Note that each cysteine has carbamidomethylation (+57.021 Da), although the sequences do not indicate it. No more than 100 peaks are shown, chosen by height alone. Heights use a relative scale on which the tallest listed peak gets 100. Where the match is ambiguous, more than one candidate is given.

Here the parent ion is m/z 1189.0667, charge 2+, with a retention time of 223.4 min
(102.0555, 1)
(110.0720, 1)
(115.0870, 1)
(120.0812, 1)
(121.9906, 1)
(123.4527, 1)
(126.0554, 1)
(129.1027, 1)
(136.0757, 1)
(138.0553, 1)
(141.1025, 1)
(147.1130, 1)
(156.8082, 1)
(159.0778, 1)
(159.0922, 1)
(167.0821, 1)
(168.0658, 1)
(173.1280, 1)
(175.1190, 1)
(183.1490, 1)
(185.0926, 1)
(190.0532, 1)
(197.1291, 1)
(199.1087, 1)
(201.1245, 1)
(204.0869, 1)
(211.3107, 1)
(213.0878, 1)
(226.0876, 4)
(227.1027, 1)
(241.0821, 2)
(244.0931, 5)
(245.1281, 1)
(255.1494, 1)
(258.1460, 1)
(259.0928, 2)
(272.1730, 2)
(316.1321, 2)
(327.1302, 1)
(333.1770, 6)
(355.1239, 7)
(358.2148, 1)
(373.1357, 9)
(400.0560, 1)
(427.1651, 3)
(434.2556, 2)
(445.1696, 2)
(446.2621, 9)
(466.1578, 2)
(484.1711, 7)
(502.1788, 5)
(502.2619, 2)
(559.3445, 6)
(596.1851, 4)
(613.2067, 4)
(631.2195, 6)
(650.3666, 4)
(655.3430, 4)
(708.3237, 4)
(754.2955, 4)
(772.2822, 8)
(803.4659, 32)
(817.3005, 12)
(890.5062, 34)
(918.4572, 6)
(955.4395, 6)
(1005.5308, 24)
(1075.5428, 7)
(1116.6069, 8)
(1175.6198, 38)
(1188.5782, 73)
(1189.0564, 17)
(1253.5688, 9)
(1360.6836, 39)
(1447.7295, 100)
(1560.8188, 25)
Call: EENEEWISGQGLDSPFILGEK
Conf.: firm, 99%
Chemical formula: C105H157N25O38 | Precursor error: +2.8 ppm | Share of listed intensity explained: 64% | Organism: Toxoplasma gondii | Measured neutral mass: 2376.119 Da
Identified fragments: a1 (102.0555), immonium F (120.0812), y1-18 (129.1027), y1 (147.1130), immonium W (159.0922), int(SP-18) (167.0821), int(IS-28) (173.1280), int(SP) (185.0926), int(IS) (201.1245), b2-18 (241.0821), int(EN) (244.0931), int(PF) (245.1281), y2-18 (258.1460), b2 (259.0928), int(EW) (316.1321), y3 (333.1770), b3-18 (355.1239), int(PFI) (358.2148), b3 (373.1357), int(EEW) (445.1696), y4 (446.2621), b4-18 (484.1711), b4 (502.1788), y5 (559.3445), b5-18 (613.2067), b5 (631.2195), y7 (803.4659), b6 (817.3005), y8 (890.5062), y9 (1005.5308), y11 (1175.6198), precursor^2 (1189.0564), y14 (1447.7295), y15 (1560.8188)

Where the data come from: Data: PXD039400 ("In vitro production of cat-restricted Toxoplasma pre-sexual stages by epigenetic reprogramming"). Organisms in this study: Homo sapiens and Toxoplasma gondii RH. Proteins were digested with trypsin. The mass spectrometer was Q Exactive HF.